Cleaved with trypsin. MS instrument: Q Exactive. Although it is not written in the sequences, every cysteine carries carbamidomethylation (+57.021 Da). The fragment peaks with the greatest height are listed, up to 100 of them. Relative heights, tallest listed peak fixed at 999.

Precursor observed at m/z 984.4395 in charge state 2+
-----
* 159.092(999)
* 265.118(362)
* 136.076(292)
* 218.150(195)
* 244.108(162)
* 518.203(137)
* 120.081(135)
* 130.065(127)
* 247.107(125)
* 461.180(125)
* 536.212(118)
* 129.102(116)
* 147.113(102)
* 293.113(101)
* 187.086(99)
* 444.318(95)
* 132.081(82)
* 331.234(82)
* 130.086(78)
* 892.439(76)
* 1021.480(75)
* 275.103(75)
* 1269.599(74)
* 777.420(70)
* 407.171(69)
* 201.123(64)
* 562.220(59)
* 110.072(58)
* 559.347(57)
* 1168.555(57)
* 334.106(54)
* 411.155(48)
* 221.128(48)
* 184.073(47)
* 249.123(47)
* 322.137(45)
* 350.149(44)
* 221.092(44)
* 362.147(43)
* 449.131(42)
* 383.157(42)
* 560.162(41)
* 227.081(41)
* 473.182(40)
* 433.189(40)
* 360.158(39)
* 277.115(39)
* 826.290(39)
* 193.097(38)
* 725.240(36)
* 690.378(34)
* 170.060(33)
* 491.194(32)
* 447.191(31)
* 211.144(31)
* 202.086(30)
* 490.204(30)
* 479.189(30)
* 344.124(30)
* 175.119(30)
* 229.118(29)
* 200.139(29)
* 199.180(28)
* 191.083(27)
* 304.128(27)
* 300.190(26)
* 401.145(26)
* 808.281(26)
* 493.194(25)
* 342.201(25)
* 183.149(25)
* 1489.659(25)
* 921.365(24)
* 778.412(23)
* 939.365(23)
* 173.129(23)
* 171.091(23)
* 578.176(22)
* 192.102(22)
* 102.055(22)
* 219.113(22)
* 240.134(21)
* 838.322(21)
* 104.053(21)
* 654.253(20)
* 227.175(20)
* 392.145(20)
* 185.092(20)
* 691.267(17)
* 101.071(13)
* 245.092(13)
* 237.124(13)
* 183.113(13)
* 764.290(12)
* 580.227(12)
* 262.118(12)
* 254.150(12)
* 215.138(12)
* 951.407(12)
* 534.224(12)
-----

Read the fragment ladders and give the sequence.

Precursor (2+) at m/z 984.4395: neutral mass 1966.864 Da.

y ladder (C-terminus first), start = water + proton (19.018):
y1 147.113: +128.095 = K
y2 218.150: +71.037 = A
y3 331.234: +113.084 = L/I
y4 444.318: +113.084 = L/I
y5 559.347: +115.029 = D
y6 690.378: +131.031 = M
y7 777.420: +87.042 = S
y8 892.439: +115.019 = D
y9 1021.480: +129.041 = E
y10 1168.555: +147.075 = F
y11 1269.599: +101.044 = T
MH+ exceeds the last y ion by 698.27, corresponding to residues not identified by this step

b series, N-terminal residue first, counted from a proton (1.007):
b2 293.113: +292.106 = a gap, perhaps E + Y
b3 479.189: +186.076 = W
b4 536.212: +57.023 = G

Across the two ladders, b 536.212 to the complement of y 1269.599: 163.07 = Y

Sequence with mass gaps: (292.106 Da)WGYTFEDSMDLLAK. L stands for leucine or isoleucine, which have the same mass.

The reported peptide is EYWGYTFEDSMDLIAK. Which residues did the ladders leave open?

EY weighs 292.106, for the gap of 292.106.
The whole peptide comes to 1966.866 Da, against 1966.864 measured.

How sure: 99%
Peak annotations: {"147.113": "y1", "218.150": "y2", "331.234": "y3", "444.318": "y4", "559.347": "y5", "690.378": "y6", "777.420": "y7", "892.439": "y8", "1021.480": "y9", "1168.555": "y10", "1269.599": "y11", "1489.659": "y13", "293.113": "b2", "479.189": "b3", "536.212": "b4", "129.102": "y1-H2O", "130.086": "y1-NH3", "200.139": "y2-H2O", "201.123": "y2-NH3", "275.103": "b2-H2O", "461.180": "b3-H2O", "518.203": "b4-H2O", "102.055": "a1", "265.118": "a2", "193.097": "internal-GY-CO", "199.180": "internal-LI-CO", "221.092": "internal-GY", "221.128": "internal-TF-CO", "227.175": "internal-LI", "229.118": "internal-DL", "244.108": "internal-WG", "249.123": "internal-TF", "304.128": "internal-GYT-H2O", "322.137": "internal-GYT", "334.106": "internal-DSM", "342.201": "internal-DLI", "350.149": "internal-YW", "360.158": "internal-MDL", "392.145": "internal-FED", "407.171": "internal-YWG", "447.191": "internal-SMDL", "449.131": "internal-DSMD", "493.194": "internal-TFED", "104.053": "imm M", "120.081": "imm F", "136.076": "imm Y", "159.092": "imm W"}